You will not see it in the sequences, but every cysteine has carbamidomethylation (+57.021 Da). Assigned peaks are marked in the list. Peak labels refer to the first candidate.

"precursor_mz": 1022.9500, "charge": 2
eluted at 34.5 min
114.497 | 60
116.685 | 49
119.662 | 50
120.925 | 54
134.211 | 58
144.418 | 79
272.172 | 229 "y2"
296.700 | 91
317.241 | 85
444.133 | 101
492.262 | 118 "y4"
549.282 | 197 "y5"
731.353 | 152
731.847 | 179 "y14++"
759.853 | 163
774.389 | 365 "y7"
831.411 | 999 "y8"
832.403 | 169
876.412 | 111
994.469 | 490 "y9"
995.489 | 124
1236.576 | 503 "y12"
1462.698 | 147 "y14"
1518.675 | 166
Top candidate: SMGSYGPQ(+0.98)GGQYGPQGGYPR
Conf.: leaning
Not ruled out: SMGSYGPQGGQYGPQGGYPR picked at isotope +1 (doubtful)
Species: Homo sapiens

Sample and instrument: The sample comes from Homo sapiens. Peptides were fragmented with HCD.